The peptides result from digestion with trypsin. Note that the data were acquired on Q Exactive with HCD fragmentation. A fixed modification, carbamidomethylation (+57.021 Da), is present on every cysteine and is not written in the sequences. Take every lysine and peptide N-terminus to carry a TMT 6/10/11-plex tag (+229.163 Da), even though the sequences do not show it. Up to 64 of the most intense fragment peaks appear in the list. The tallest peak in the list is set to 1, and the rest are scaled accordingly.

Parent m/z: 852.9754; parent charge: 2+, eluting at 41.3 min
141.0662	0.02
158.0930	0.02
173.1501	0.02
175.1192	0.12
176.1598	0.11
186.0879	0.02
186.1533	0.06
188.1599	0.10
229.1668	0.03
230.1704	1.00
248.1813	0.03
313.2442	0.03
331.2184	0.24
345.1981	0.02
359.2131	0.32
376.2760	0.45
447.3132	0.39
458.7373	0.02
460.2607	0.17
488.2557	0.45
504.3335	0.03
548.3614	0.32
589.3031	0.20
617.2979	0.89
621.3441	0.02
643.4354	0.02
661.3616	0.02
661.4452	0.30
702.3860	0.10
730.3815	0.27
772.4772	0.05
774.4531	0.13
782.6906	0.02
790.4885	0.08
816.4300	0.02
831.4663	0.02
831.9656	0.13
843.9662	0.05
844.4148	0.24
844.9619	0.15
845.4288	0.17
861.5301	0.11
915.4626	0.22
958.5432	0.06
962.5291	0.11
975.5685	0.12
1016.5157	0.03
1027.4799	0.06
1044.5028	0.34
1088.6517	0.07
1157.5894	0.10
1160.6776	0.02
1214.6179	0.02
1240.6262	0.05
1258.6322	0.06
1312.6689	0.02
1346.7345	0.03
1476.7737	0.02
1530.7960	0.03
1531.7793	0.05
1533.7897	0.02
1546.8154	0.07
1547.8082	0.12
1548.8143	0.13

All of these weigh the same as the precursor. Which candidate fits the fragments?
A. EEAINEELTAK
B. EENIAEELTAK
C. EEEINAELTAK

C fits best. Per candidate, the matched b and y ions number 13 for A, 13 for B and 17 for C.

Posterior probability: 99%
Fragment annotation: [(230.1704, "cleaved tag"), (617.2979, "b3"), (376.2760, "y1"), (488.2557, "b2"), (447.3132, "y2"), (1044.5028, "b7"), (359.2131, "b1"), (548.3614, "y3"), (661.4452, "y4"), (730.3815, "b4"), (331.2184, "a1"), (915.4626, "b6"), (589.3031, "a3"), (460.2607, "a2"), (975.5685, "y7"), (861.5301, "y6"), (1157.5894, "b8"), (702.3860, "a4"), (790.4885, "y5"), (1088.6517, "y8"), (1258.6322, "b9"), (1027.4799, "b7-17"), (958.5432, "y7-17"), (843.9662, "parent-18(2+)"), (772.4772, "y5-18"), (1240.6262, "b9-18"), (1346.7345, "y10"), (1016.5157, "a7"), (186.0879, "internal NA"), (158.0930, "internal NA-28"), (643.4354, "y4-18")]